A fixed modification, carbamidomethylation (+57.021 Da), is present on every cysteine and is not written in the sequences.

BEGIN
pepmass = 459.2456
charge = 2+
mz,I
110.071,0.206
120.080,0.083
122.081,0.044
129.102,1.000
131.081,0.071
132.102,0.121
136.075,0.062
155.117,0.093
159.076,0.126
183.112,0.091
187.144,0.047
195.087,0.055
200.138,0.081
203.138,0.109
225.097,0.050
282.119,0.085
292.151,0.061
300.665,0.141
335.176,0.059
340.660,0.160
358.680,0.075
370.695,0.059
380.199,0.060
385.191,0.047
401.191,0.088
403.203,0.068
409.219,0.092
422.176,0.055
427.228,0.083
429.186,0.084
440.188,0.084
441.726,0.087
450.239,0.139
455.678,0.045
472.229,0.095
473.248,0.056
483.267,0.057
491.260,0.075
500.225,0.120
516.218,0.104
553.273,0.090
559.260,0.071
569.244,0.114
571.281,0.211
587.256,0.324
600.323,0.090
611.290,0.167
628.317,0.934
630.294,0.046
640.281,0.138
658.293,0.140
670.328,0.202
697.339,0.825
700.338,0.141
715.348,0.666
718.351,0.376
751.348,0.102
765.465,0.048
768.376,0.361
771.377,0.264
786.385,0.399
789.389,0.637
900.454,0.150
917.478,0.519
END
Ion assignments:
- immonium H, 110.07
- immonium F, 120.08
- internal SA-CO, 131.08
- y1+, 132.10
- internal SA, 159.08
- b2-NH3+, 183.11
- internal GH, 195.09
- b2+, 200.14
- y2+, 203.14
- internal HS, 225.10
- internal SGH, 282.12
- y4-H2O+, 409.22
- y4+, 427.23
- internal FSGH, 429.19
- precursor-H2O++, 450.24
- b5-H2O+, 473.25
- b5+, 491.26
- y6-H2O+, 553.27
- y6+, 571.28
- a6+, 600.32
- b6-NH3+, 611.29
- b6+, 628.32
- b7-H2O+, 697.34
- y7-H2O+, 700.34
- b7+, 715.35
- y7+, 718.35
- b8-H2O+, 768.38
- y8-H2O+, 771.38
- b8+, 786.39
- y8+, 789.39
- precursor+, 917.48
Match: KAFSGHSAL
Probability: 99%
Matched intensity: 64%
Bond coverage: 7 of 8
From protein: Zinc finger protein 606 (ZNF606, Q8WXB4)
Order not shown by the fragments: S4-G5

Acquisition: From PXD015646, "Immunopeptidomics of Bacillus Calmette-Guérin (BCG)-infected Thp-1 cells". Experimental condition: organism: Homo sapiens infected with Mycobacterium bovis BCG; strain: THP-1; material: macrophage-like cells (PMA-differentiated); treatment: infection with BCG-GFP; extract: HLA class I-bound peptides (W6/32 immunoprecipitation); fraction: pooled odd HPLC fractions. No digest: the peptides were measured without adding a protease. Mass spectrometer: Orbitrap Fusion Lumos.